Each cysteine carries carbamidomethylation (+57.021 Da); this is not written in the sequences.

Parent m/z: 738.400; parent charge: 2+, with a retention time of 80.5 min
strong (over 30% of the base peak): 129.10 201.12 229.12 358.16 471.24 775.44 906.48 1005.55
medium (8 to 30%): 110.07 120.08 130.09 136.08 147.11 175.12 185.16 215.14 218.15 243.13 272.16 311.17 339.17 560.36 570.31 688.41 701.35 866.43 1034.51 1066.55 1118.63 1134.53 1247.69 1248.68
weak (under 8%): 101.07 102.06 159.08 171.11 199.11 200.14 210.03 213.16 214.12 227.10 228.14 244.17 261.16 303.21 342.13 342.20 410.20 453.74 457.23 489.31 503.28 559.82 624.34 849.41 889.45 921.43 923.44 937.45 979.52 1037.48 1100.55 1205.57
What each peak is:
* 175.12 = y1 +R
* 303.21 = y2 +K
* 489.31 = y4 +SV
* 560.36 = y5 +A
* 688.41 = y6 +Q
* 775.44 = y7 +S
* 906.48 = y8 +M
* 453.74 = y8++
* 1005.55 = y9 +V
* 503.28 = y9++
* 1118.63 = y10 +L
* 559.82 = y10++
* 624.34 = y11++ +E
* 229.12 = b2 +DI
* 358.16 = b3 +E
* 471.24 = b4 +L
* 570.31 = b5 +V
* 701.35 = b6 +M
* 889.45 = y8-NH3
* 201.12 = a2
* 159.08 = int(AS)
* 185.16 = int(LV-CO)
* 213.16 = int(LV)
* 215.14 = int(IE-CO)
* 243.13 = int(IE)
* 342.20 = int(ELV)
* 101.07 = imm Q
* 102.06 = imm E
Peptide call: DIELVMSQASVKR [confident]
Chemical formula: C62H110N18O21S | Monoisotopic mass: 1474.7814 Da | Intensity explained: 65% | Backbone bonds with an ion: 10 of 12 | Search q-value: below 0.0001 | Observed mass: 1474.785 Da | Order not fixed by the main ion series: D1-I2, S10-V11

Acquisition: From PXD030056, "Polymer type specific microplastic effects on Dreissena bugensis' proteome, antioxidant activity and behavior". Source organism: Dreissena rostriformis bugensis. Conditions of this sample: material: digestive gland. For digestion, trypsin was used. Spectrometer: Q Exactive HF-X.